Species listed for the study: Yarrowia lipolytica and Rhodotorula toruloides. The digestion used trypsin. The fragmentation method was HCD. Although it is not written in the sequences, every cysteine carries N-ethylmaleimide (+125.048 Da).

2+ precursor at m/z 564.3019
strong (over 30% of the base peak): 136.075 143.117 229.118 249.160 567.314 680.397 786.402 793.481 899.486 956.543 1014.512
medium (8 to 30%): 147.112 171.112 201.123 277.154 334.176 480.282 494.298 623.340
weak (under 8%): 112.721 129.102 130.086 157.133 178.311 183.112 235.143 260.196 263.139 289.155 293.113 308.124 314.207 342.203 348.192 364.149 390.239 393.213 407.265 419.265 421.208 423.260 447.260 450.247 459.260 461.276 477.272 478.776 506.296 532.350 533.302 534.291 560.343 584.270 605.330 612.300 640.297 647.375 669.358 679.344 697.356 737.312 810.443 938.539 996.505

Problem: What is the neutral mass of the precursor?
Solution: Computed: 1126.589 Da. Method: (m/z − 1.00728) × 2.

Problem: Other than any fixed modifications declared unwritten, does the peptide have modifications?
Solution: No, nothing to report.

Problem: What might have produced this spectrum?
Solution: IDLYESFIK (99%)

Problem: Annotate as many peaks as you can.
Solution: 147.112 = y1, 260.196 = y2, 407.265 = y3, 494.298 = y4, 623.340 = y5, 786.402 = y6, 899.486 = y7, 450.247 = y7++, 1014.512 = y8, 229.118 = b2, 342.203 = b3, 129.102 = y1-H2O, 130.086 = y1-NH3, 390.239 = y3-NH3, 477.272 = y4-NH3, 605.330 = y5-H2O, 996.505 = y8-H2O, 201.123 = a2, 314.207 = a3, 348.192 = int SFI, 364.149 = int ESF, 136.075 = Imm-Y
Likely also present: AVYLLSGYLK, charge 2, m/z 563.83; its peaks: 171.112 = b2, 334.176 = b3, 423.260 = y3, 447.260 = b4, 480.282 = y4, 560.343 = b5, 567.314 = y5, 647.375 = b6, 680.397 = y6, 793.481 = y7, 956.543 = y8